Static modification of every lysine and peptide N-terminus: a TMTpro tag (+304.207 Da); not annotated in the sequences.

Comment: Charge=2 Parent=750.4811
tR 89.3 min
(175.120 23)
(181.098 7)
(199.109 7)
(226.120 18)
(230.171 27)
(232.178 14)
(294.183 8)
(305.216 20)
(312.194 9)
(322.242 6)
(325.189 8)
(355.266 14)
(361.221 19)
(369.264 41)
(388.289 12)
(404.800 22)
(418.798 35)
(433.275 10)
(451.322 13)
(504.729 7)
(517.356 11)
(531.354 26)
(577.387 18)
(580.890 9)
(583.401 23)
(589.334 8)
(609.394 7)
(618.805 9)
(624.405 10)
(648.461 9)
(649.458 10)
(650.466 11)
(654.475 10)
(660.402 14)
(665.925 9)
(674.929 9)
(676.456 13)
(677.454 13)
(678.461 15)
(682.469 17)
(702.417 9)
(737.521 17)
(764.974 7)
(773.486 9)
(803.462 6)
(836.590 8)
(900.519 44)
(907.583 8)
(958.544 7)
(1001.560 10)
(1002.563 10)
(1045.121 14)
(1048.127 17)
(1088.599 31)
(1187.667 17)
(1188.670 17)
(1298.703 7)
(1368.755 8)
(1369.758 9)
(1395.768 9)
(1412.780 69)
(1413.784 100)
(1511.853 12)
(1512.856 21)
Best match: QAGVIYLK
Probability correct: 0.85
Runners-up: other (confidence 0.15)
Mods: only the fixed ones
Chemical formula: C58[13C]14H120N12[15N]4O17
Theoretical neutral mass: 1498.9368 Da
Intensity explained: 6%
Cleavages seen: 4 of 7
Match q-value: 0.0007
Residues whose order the peaks leave open: A2-V4, Y6-L7
Peak annotations:
(175.120 23) (unknown)
(181.098 7) (unknown)
(199.109 7) (unknown)
(226.120 18) (unknown)
(230.171 27) (unknown)
(232.178 14) (unknown)
(294.183 8) (unknown)
(305.216 20) (intact tag)
(312.194 9) (unknown)
(322.242 6) (unknown)
(325.189 8) (unknown)
(355.266 14) (unknown)
(361.221 19) (unknown)
(369.264 41) (unknown)
(388.289 12) (unknown)
(404.800 22) (unknown)
(418.798 35) (unknown)
(433.275 10) (b1)
(451.322 13) (y1)
(504.729 7) (unknown)
(517.356 11) (unknown)
(531.354 26) (unknown)
(577.387 18) (unknown)
(580.890 9) (unknown)
(583.401 23) (unknown)
(589.334 8) (unknown)
(609.394 7) (unknown)
(618.805 9) (unknown)
(624.405 10) (unknown)
(648.461 9) (unknown)
(649.458 10) (unknown)
(650.466 11) (unknown)
(654.475 10) (unknown)
(660.402 14) (b4)
(665.925 9) (unknown)
(674.929 9) (unknown)
(676.456 13) (unknown)
(677.454 13) (unknown)
(678.461 15) (unknown)
(682.469 17) (unknown)
(702.417 9) (unknown)
(737.521 17) (unknown)
(764.974 7) (unknown)
(773.486 9) (b5)
(803.462 6) (unknown)
(836.590 8) (unknown)
(900.519 44) (unknown)
(907.583 8) (unknown)
(958.544 7) (unknown)
(1001.560 10) (unknown)
(1002.563 10) (unknown)
(1045.121 14) (unknown)
(1048.127 17) (unknown)
(1088.599 31) (unknown)
(1187.667 17) (unknown)
(1188.670 17) (unknown)
(1298.703 7) (unknown)
(1368.755 8) (unknown)
(1369.758 9) (unknown)
(1395.768 9) (unknown)
(1412.780 69) (unknown)
(1413.784 100) (unknown)
(1511.853 12) (unknown)
(1512.856 21) (unknown)

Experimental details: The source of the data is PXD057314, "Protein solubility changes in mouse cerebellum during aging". Source organism: Mus musculus. Recorded for this sample: run type: fraction series; material: cerebellum; fraction: 20. Proteins were digested with trypsin. Peptides were fragmented with HCD and the spectra were recorded on Orbitrap Exploris 480.